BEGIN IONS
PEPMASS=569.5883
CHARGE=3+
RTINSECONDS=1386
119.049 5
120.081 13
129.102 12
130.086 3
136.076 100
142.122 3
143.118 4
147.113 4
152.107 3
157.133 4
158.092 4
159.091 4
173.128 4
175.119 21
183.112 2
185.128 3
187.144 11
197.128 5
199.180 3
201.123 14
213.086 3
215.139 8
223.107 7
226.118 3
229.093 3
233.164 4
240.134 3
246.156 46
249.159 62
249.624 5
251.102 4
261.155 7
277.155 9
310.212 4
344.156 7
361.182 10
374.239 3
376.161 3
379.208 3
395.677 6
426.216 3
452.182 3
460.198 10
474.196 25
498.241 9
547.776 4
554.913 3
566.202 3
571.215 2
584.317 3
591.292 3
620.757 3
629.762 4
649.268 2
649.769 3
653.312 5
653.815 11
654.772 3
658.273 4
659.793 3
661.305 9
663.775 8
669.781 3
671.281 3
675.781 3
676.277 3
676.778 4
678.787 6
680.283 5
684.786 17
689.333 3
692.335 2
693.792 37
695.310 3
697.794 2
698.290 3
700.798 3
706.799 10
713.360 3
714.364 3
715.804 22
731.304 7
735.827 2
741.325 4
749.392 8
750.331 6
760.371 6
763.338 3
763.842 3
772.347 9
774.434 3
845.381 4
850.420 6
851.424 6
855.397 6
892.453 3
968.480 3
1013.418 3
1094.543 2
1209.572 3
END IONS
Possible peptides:
1. YIATSIMEVYHDAR and a calcium ion in place of two protons (+37.947 Da), position not fixed by the fragments 0.90
Measured neutral mass: 1705.743 Da
Identified fragments:
imm Y	136.076
int(IA-CO)	157.133
y1-NH3	158.092
int(SI-CO)	173.128
y1	175.119
int(SI-H2O)	183.112
int(IA)	185.128
int(SI)	201.123
y2	246.156
a2	249.159
y4^2	249.624
b2	277.155
y3-NH3	344.156
y3	361.182
y4	498.241
y10-H2O^2	620.757
y10^2	629.762
y5	661.305
y11-H2O^2	671.281
y11^2	680.283
y12-H2O^2	706.799
y12^2	715.804
b12^2	731.304
y6	760.371
y13-H2O^2	763.338
y13-H2O^2 isotope	763.842
y13^2	772.347

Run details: The sample: organism: SEM1b microbial consortium (Ruminiclostridium thermocellum, Coprothermobacter proteolyticus, Methanothermobacter thermautotrophicus and others); material: cells from culture; medium: spruce cellulose medium; time: 18 h. Cleaved with trypsin. Spectra were acquired by HCD fragmentation; the instrument was Q Exactive.